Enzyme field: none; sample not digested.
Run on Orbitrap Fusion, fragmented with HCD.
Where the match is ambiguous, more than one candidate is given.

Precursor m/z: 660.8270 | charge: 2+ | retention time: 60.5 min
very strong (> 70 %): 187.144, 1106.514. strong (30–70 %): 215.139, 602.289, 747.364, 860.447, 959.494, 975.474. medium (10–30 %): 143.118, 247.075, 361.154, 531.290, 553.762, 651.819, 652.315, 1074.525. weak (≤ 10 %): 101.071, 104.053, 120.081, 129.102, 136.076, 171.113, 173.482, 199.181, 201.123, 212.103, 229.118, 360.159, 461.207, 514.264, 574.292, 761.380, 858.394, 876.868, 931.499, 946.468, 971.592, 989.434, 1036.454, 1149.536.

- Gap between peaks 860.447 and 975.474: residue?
  That is a gap of 115.027, so it matches aspartate (D) (residue mass 115.027).

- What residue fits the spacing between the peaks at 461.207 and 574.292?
  The residue matching the gap of 113.085 is leucine or isoleucine (L/I), residue mass 113.084.

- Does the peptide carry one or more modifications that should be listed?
  No.

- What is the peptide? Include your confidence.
  TLMDLSERQEV
Confidence: confident

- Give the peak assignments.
  101.071 [imm Q], 104.053 [imm M], 187.144 [a2], 201.123 [int(LS)], 215.139 [b2], 229.118 [y2-H2O], 247.075 [int(MD)], 360.159 [int(LMD)], 461.207 [b4], 514.264 [y4-NH3], 531.290 [y4], 553.762 [y9^2+], 574.292 [b5], 602.289 [b10^2+], 651.819 [p-H2O^2+], 652.315 [p-NH3^2+], 747.364 [y6], 860.447 [y7], 946.468 [b8], 975.474 [y8], 1074.525 [b9], 1106.514 [y9]